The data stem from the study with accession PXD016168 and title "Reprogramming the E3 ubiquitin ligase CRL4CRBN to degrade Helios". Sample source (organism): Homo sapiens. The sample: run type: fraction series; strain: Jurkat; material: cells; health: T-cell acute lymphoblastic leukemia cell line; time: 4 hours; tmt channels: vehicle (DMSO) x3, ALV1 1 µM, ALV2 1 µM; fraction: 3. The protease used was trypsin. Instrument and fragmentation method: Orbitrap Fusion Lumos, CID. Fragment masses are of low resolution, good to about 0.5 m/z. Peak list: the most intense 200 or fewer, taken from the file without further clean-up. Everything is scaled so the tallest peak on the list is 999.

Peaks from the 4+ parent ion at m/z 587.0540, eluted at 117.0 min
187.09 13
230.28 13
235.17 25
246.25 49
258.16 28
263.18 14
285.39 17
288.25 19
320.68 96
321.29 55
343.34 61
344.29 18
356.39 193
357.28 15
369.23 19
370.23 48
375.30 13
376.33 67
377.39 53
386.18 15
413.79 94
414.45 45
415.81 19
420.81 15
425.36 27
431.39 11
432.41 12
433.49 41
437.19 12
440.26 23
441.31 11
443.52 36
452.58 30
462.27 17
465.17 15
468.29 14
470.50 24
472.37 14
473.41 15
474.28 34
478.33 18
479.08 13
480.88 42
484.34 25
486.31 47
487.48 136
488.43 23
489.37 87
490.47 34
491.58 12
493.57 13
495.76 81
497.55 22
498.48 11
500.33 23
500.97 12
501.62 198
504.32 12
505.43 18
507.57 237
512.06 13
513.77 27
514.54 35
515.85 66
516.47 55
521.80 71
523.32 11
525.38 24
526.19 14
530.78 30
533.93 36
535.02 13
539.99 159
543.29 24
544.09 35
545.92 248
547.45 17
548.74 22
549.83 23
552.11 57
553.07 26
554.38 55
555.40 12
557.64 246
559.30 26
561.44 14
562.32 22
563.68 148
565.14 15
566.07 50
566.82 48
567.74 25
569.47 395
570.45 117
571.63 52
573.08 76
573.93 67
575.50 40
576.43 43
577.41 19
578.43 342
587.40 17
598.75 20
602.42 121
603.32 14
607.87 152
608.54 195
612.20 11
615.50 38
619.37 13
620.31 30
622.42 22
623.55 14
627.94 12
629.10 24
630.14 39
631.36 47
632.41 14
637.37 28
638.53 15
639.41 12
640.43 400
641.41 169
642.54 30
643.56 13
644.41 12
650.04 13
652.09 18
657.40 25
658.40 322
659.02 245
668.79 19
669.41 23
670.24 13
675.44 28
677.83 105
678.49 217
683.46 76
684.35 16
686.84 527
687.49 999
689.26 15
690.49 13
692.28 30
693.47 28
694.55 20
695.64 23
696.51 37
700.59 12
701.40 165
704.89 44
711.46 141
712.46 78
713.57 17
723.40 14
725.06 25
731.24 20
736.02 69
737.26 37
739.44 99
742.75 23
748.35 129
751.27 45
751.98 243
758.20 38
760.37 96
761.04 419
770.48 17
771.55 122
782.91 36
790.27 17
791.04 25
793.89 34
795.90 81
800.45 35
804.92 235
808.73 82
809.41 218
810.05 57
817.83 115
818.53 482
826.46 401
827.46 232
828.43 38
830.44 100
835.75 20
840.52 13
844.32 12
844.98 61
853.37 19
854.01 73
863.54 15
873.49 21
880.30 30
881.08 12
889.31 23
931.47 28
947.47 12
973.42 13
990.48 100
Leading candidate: (+229.16)-LPEAADFGTTSSLHFVHMR 99%
Calculated mass: 2344.1837 Da; Bonds covered: 7 of 18; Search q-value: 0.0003; Protein: G-rich sequence factor 1 (GRSF1, Q12849); Residues: 388-406; Taxon: Homo sapiens; Observed mass: 2344.187 Da; Residues whose order the peaks leave open: E3-A4, T9-R19
Explained peaks:
343.34 b1+
413.79 y6++ or b6++
440.26 b2+
507.57 y13+++
545.92 y14+++
557.64 y9++ or b9-H2O++
569.47 b3+ or y15+++
607.87 y10++ or b10-H2O++
640.43 b4+
641.41 b4+ isotope
658.40 y11++
686.84 y12++
711.46 b5+
712.46 b5+ isotope
760.37 y13++ or b13++
817.83 y14++
826.46 y6+ or b6+